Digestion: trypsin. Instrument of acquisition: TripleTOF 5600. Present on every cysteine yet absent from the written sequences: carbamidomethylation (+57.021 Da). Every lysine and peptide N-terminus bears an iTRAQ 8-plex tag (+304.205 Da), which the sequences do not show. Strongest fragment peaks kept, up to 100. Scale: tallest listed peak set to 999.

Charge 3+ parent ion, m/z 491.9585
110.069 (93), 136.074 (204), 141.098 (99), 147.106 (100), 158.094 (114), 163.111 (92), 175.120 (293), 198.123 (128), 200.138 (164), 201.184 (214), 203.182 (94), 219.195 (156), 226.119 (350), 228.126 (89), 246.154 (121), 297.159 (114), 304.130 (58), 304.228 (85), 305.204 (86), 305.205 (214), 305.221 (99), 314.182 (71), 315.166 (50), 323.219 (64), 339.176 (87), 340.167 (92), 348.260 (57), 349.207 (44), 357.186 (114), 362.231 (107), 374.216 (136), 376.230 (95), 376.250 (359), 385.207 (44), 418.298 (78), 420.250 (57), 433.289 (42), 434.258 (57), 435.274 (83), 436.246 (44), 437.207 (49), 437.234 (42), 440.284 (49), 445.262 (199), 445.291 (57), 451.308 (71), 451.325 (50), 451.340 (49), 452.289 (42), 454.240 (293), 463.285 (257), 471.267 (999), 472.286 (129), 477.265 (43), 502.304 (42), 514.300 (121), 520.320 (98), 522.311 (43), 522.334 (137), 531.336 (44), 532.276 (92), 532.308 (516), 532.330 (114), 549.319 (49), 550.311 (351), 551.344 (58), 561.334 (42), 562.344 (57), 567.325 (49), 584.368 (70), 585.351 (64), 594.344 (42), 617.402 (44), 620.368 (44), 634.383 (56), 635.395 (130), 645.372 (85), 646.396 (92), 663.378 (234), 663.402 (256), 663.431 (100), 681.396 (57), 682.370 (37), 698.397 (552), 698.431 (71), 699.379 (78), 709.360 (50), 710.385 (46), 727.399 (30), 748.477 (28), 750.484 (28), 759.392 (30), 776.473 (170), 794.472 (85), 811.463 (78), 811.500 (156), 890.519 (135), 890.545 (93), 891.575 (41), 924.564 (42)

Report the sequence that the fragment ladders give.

Precursor neutral mass is 1472.854 Da (m/z 491.9585, charge state 3+).

The y series goes from the C-terminus, and its starting value is water plus a proton (19.018):
y1 175.120: +156.102 = R
y2 246.154: +71.034 = A
y3 374.216: +128.062 = Q
y4 471.267: +97.051 = P
y6 698.397: +227.130 = possibly A + R, or L/I + N, or Q + V (order not shown)
y7 811.463: +113.066 = L/I
y8 924.564: +113.101 = L/I
Beyond the last y ion, up to the whole peptide (MH+): 549.30 = possibly M + N, after taking off the terminal +304.21 (order not shown)

b ladder, read from the N-terminal end, beginning with a proton (1.007):
b1 376.250: +375.243 = A with the terminal +304.21
b2 463.285: +87.035 = S
b3 550.311: +87.026 = S
b4 663.402: +113.091 = L/I
b5 776.473: +113.071 = L/I
b6 890.519: +114.046 = N

Given the precursor mass, the b ion at 890.519 and the y ion at 471.267 break bonds that are 113.08 apart: L/I

Calculated mass 1472.862 Da; matched peptide ASSLLNIPQAR. The steps do not tell L from I, so the letters chosen there are not shown by the ladders.

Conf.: 99%
Peak annotations: 175.120 y1+, 246.154 y2+, 374.216 y3+, 471.267 y4+, 698.397 y6+, 811.463 y7+, 924.564 y8+, 376.250 b1+, 463.285 b2+, 550.311 b3+, 663.402 b4+, 776.473 b5+, 890.519 b6+, 158.094 y1-NH3+, 357.186 y3-NH3+, 454.240 y4-NH3+, 567.325 y5-NH3+, 532.308 b3-H2O+, 348.260 a1+, 522.311 a3+, 198.123 int. PQ-CO, 226.119 int. PQ